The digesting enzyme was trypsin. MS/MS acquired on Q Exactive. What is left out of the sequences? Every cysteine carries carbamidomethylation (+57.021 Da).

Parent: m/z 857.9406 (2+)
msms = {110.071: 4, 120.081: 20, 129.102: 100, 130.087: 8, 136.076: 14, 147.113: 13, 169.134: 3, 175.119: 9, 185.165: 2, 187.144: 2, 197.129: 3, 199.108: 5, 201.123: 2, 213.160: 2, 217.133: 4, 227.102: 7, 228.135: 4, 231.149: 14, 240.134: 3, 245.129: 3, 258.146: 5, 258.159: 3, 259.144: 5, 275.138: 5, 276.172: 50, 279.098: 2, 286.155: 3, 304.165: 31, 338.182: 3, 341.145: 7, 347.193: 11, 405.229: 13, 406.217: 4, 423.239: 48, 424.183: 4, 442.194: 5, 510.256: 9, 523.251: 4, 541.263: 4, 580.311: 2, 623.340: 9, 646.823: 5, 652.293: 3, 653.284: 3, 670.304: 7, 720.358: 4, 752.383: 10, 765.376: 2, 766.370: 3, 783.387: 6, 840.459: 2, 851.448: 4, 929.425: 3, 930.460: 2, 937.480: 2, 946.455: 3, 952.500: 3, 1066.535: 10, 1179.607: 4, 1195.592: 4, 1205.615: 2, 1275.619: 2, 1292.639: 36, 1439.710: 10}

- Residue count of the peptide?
  It contains 14 residues.

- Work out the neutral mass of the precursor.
  It comes to 1713.867 Da, via (m/z − 1.00728) × 2.

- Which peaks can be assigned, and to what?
  147.113 y1, 347.193 y3, 510.256 y4, 623.340 y5, 752.383 y6, 851.448 y7, 952.500 y8, 1066.535 y9, 1195.592 y10, 1292.639 y11, 646.823 y11++, 276.172 b2, 423.239 b3, 1205.615 b10, 1439.710 b12, 720.358 b12++, 129.102 y1-H2O, 130.087 y1-NH3, 258.146 y2-H2O, 1275.619 y11-NH3, 258.159 b2-H2O, 259.144 b2-NH3, 405.229 b3-H2O, 406.217 b3-NH3, 199.108 internal PE-CO, 201.123 internal TV, 217.133 internal FP-CO, 227.102 internal PE, 245.129 internal FP, 341.145 internal PEN, 442.194 internal PENT, 541.263 internal PENTV, 670.304 internal PENTVE, 120.081 F immonium, 136.076 Y immonium

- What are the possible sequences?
  - FKFPENTVELYAEK, 0.99

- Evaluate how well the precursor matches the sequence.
  A theoretical m/z of 857.9380 puts the error at +3.1 ppm.

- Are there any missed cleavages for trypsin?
  The count is 1, after K2.

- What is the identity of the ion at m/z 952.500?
  That peak, m/z 952.500, is y8: the last 8 residues (TVELYAEK), charge 1+.